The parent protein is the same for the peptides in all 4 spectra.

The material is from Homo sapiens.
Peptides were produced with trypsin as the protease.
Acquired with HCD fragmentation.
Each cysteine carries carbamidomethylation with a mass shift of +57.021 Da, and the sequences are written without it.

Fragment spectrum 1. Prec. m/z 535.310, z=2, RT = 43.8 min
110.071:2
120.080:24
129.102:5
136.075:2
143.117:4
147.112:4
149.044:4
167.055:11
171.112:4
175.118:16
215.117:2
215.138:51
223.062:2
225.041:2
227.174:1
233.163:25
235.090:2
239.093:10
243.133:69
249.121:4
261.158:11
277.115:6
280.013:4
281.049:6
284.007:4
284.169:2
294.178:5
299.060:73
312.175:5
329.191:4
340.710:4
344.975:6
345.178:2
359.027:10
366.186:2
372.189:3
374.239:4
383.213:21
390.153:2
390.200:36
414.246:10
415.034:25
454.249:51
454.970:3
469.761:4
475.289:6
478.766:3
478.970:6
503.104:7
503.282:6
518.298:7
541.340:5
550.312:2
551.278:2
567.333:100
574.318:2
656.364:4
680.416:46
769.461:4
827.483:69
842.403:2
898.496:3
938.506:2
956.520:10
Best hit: LEFILAAHR (prob. 0.99)
Marked peaks: 110.071 [immonium H]; 120.080 [immonium F]; 175.118 [y1]; 215.138 [a2]; 227.174 [internal IL]; 233.163 [internal FI-CO]; 243.133 [b2]; 249.121 [internal EF-CO]; 261.158 [internal FI]; 277.115 [internal EF]; 284.169 [y5^2+]; 312.175 [y2]; 340.710 [y6^2+]; 366.186 [y3-NH3]; 372.189 [b3-H2O]; 374.239 [internal FIL]; 383.213 [y3]; 390.200 [b3]; 414.246 [y7^2+]; 454.249 [y4]; 469.761 [y8-H2O^2+]; 475.289 [a4]; 478.766 [y8^2+]; 503.282 [b4]; 550.312 [y5-NH3]; 567.333 [y5]; 680.416 [y6]; 827.483 [y7]; 938.506 [y8-H2O]; 956.520 [y8]

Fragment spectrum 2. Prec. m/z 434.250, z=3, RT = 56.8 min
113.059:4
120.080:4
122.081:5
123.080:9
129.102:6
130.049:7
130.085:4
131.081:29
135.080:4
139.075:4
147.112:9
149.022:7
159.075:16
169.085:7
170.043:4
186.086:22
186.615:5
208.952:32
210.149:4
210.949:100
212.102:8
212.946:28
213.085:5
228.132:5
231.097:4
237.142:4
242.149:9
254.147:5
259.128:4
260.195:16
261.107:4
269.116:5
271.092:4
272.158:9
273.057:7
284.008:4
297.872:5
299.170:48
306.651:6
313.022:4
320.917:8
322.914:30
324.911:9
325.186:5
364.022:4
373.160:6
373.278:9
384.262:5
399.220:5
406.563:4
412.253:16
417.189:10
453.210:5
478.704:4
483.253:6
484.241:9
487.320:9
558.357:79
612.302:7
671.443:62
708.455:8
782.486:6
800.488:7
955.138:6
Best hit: SALQTEIANLLK (prob. 0.99)
Marked peaks: 129.102 [y1-H2O]; 130.085 [y1-NH3]; 131.081 [a2]; 147.112 [y1]; 159.075 [b2]; 254.147 [b3-H2O]; 260.195 [y2]; 272.158 [b3]; 299.170 [internal IAN]; 373.278 [y3]; 412.253 [internal IANL]; 483.253 [b5-H2O]; 484.241 [b5-NH3]; 487.320 [y4]; 558.357 [y5]; 671.443 [y6]; 800.488 [y7]

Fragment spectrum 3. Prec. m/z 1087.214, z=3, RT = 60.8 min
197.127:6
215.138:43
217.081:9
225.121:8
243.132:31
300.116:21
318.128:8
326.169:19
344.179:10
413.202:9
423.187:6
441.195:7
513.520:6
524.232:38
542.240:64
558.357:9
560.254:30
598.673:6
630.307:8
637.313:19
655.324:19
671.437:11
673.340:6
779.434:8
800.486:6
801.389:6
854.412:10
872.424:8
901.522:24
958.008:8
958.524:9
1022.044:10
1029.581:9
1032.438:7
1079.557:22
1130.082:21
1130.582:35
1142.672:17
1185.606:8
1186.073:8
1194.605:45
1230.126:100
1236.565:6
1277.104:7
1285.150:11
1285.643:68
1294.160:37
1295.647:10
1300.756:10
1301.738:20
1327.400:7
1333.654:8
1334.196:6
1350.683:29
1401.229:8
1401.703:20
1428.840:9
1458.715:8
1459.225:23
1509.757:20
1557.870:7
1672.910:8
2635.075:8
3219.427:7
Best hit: ELTDTLQAETDQLEDEKSALQTEIANLLK (prob. 0.99)
Marked peaks: 215.138 [a2]; 217.081 [internal TD]; 225.121 [b2-H2O]; 243.132 [b2]; 300.116 [internal TDT-H2O]; 318.128 [internal TDT]; 326.169 [b3-H2O]; 344.179 [b3]; 441.195 [b4-H2O]; 542.240 [b5-H2O]; 558.357 [y5]; 560.254 [b5]; 655.324 [b6-H2O]; 671.437 [y6]; 673.340 [b6]; 779.434 [y14^2+]; 800.486 [y7]; 801.389 [b7]; 854.412 [b8-H2O]; 872.424 [b8]; 901.522 [y8]; 958.008 [y17^2+]; 1022.044 [y18^2+]; 1029.581 [y9]; 1079.557 [y19^2+]; 1130.082 [y20^2+]; 1130.582 [y20^2+ iso1]; 1142.672 [y10]; 1185.606 [y21-H2O^2+]; 1186.073 [y21-NH3^2+]; 1194.605 [y21^2+]; 1230.126 [y22^2+]; 1285.150 [y23-H2O^2+]; 1285.643 [y23-NH3^2+]; 1294.160 [y23^2+]; 1300.756 [y12]; 1350.683 [y24^2+]; 1401.229 [y25^2+]; 1428.840 [y13]; 1458.715 [b13]; 1557.870 [y14]; 1672.910 [y15]

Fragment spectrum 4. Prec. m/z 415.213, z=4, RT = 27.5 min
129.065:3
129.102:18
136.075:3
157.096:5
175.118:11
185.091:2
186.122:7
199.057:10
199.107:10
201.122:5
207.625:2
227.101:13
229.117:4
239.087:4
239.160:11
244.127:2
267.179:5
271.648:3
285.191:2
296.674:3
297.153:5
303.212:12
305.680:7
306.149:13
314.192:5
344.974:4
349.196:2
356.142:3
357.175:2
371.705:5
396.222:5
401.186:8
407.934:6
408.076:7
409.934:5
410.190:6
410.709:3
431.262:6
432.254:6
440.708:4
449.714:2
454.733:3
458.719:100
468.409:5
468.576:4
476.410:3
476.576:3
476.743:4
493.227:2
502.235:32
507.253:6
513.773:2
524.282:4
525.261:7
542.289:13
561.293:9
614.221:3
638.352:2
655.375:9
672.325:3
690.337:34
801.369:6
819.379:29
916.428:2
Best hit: GKVEQLSPEEEEKR (prob. 0.99)
Marked peaks: 157.096 [internal SP-CO]; 175.118 [y1]; 185.091 [internal SP]; 186.122 [b2]; 199.107 [b4-NH3^2+]; 201.122 [internal LS]; 207.625 [y3-H2O^2+]; 227.101 [internal PE]; 229.117 [internal VE]; 267.179 [b3-H2O]; 271.648 [b5^2+]; 285.191 [b3]; 303.212 [y2]; 306.149 [y7^3+]; 356.142 [internal PEE]; 357.175 [internal VEQ]; 371.705 [b7^2+]; 396.222 [b4-H2O]; 401.186 [y6-H2O^2+]; 410.190 [y6^2+]; 410.709 [p-H2O^4+]; 432.254 [y3]; 449.714 [y7-H2O^2+]; 458.719 [y7^2+]; 493.227 [y8-H2O^2+]; 502.235 [y8^2+]; 524.282 [b5-H2O]; 525.261 [b5-NH3]; 542.289 [b5]; 561.293 [y4]; 638.352 [b6-NH3]; 655.375 [b6]; 672.325 [y5-H2O]; 690.337 [y5]; 801.369 [y6-H2O]; 819.379 [y6]; 916.428 [y7]

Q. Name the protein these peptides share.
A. Protein c-Fos (FOS, P01100).

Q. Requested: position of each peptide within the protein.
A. GKVEQLSPEEEEKR (127-140), ELTDTLQAETDQLEDEKSALQTEIANLLK (160-188), SALQTEIANLLK (177-188), LEFILAAHR (193-201).

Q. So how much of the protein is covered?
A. Together they cover 52 out of 380 residues (14%).